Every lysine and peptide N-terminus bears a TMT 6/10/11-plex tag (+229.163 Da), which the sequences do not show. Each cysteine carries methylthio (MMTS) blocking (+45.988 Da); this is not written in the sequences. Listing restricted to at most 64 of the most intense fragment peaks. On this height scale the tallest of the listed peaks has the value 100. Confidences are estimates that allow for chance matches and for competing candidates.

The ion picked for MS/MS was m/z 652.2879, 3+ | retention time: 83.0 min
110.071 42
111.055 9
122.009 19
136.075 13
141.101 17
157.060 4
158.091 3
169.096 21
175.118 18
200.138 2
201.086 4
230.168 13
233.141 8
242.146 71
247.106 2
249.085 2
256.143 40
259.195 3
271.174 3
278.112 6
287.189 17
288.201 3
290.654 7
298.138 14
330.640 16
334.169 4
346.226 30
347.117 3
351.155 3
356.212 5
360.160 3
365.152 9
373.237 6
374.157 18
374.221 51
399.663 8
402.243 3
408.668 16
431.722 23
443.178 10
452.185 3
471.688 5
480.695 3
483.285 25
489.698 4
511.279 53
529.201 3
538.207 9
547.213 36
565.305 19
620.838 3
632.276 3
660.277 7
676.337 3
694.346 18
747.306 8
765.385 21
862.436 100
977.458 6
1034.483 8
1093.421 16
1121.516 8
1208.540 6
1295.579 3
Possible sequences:
1. GSHCSSSGDPAEYNLR [very high]
Modifications: only the fixed ones
Formula: C76[13C]4H124N23[15N]O29S2
Monoisotopic mass: 1953.8512 Da
Error: -4.8 ppm
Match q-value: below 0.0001
Protein match: Prelamin-A/C (Lmna, P48679)
Residues: 569-584
Order not shown by the fragments: none
Explained peaks: 110.071 [imm. H], 136.075 [imm. Y], 141.101 [int. PA-CO], 158.091 [y1-NH3], 169.096 [int. PA], 175.118 [y1], 201.086 [int. AE], 230.168 [tag ion], 256.143 [b3^2+], 259.195 [a1], 271.174 [y2-NH3], 278.112 [int. YN], 287.189 [b1], 288.201 [y2], 298.138 [int. PAE], 330.640 [b4^2+], 346.226 [a2], 347.117 [int. SSGD], 356.212 [b2-H2O], 365.152 [b5-H2O^2+], 374.157 [b5^2+], 374.221 [b2], 402.243 [y3], 408.668 [b6-H2O^2+], 431.722 [y7^2+], 452.185 [b7-H2O^2+], 480.695 [b8-H2O^2+], 483.285 [a3], 489.698 [b8^2+], 511.279 [b3], 538.207 [b9-H2O^2+], 547.213 [b9^2+], 565.305 [y4], 632.276 [a4], 660.277 [b4], 676.337 [y5-H2O], 694.346 [y5], 747.306 [b5], 765.385 [y6], 862.436 [y7], 977.458 [y8], 1034.483 [y9], 1093.421 [b9], 1121.516 [y10], 1208.540 [y11], 1295.579 [y12]

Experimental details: The study covers Mus musculus and Rattus norvegicus. Peptides were generated by digestion with trypsin. What were the spectra measured on? Q Exactive HF.